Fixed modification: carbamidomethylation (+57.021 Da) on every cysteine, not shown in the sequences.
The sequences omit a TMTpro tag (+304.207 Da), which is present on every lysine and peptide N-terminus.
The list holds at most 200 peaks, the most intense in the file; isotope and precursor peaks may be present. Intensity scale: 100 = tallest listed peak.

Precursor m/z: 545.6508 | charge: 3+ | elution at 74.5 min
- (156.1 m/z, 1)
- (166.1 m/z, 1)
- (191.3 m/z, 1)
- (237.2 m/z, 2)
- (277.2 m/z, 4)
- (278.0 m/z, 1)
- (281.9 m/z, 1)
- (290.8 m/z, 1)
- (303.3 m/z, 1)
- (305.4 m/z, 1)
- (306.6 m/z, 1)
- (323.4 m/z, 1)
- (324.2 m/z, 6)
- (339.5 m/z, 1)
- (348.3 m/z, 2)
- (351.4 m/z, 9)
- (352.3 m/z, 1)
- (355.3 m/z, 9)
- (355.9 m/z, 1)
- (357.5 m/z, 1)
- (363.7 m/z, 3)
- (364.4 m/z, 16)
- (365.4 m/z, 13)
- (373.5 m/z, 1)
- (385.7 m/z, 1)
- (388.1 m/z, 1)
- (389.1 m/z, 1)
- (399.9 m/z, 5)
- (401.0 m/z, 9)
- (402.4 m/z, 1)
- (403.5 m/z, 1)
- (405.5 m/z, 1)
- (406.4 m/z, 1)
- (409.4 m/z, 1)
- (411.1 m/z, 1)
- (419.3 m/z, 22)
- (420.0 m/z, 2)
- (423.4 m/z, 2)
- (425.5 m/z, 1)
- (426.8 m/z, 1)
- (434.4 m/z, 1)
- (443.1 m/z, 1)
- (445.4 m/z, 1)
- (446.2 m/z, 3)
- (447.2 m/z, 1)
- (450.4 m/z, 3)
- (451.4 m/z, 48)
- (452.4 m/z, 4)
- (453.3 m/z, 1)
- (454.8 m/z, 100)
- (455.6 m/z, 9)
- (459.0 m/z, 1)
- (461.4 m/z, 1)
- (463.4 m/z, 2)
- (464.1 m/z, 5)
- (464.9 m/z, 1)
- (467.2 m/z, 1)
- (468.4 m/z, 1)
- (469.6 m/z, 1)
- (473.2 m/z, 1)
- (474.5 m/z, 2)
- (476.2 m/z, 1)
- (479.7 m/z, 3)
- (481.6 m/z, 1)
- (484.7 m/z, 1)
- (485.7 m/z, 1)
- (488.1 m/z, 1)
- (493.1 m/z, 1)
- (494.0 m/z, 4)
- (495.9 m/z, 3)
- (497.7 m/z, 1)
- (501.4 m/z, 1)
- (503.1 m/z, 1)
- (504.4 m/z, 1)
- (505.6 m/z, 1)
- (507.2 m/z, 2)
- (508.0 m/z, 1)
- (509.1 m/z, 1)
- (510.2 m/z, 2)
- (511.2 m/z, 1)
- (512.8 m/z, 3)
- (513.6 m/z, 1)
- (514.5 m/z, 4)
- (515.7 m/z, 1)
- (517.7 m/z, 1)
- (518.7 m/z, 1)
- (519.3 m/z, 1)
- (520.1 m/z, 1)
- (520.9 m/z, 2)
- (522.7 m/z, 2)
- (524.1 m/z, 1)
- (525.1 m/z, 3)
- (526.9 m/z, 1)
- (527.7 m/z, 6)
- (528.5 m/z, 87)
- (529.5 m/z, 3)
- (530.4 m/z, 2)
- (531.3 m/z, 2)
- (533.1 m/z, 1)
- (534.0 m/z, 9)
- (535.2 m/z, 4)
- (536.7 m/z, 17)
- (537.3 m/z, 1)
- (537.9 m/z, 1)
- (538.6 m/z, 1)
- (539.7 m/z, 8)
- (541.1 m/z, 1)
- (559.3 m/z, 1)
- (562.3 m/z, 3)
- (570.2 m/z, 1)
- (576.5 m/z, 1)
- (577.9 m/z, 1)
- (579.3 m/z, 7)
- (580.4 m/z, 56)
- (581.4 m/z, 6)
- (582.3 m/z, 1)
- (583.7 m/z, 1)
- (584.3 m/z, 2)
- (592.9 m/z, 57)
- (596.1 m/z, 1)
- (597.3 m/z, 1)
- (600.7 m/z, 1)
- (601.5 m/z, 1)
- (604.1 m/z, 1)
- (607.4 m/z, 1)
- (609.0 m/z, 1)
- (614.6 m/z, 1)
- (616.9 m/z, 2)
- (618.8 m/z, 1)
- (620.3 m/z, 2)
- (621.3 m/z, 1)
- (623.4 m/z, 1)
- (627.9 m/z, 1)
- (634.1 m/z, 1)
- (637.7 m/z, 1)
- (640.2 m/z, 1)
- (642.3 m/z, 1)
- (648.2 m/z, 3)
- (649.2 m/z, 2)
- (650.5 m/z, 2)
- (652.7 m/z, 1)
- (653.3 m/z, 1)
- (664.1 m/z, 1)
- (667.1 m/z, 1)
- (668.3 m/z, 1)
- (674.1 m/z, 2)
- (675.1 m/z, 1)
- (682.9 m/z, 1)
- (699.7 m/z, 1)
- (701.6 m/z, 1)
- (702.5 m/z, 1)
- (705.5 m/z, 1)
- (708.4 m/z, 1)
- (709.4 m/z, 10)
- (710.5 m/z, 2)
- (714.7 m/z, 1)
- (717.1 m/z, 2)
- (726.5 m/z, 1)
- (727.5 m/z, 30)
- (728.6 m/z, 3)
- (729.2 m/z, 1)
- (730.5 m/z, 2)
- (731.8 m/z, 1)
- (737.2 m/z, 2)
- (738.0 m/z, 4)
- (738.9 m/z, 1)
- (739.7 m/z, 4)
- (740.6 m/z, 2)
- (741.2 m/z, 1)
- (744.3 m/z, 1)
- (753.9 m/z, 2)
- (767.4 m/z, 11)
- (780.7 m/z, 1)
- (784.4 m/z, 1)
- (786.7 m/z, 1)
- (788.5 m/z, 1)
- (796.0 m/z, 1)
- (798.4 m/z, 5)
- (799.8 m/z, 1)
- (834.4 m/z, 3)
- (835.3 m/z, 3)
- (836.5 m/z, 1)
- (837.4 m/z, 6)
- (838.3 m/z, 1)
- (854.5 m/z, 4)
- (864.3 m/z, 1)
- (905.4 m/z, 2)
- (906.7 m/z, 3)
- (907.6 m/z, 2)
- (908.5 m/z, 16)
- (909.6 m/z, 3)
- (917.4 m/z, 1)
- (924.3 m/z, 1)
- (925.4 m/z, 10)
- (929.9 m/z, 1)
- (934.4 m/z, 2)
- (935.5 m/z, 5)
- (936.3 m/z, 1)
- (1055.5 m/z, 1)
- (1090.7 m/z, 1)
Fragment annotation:
451.4: y(1)
580.4: y(2)
727.5: y(3)
364.4: y(3)(2+)
399.9: y(4)(2+)
464.1: y(5)(2+)
709.4: b(3)
419.3: b(4)(2+)
908.5: b(5)
454.8: b(5)(2+)
528.5: b(6)(2+)
592.9: b(7)(2+)
355.3: b(3)(2+) or y(3)-18(2+)
539.7: precursor-18(3+)
452.4: y(1) isotope
728.6: y(3) isotope
Candidate sequences: {"YLQQAFEK": "high"}
Modifications: only the fixed ones | Molecular formula: C64[13C]14H121N13[15N]4O20 | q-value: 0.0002 | Species: Homo sapiens | Residues whose order the peaks leave open: Y1-Q3

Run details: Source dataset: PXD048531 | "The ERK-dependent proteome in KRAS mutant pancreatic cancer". The specimen is from Homo sapiens. The sample: material: cultured cells; health: pancreatic ductal adenocarcinoma (KRAS mutant); extract: total peptides (global proteome); multiplexed conditions: SCH772984 1 uM vs vehicle (DMSO), 1 h and 24 h; fraction: 16. Digestion protease: trypsin. Fragment spectra were generated by CID and measured on Orbitrap Fusion Lumos. Low-resolution MS/MS; allow 0.5 m/z on fragment masses.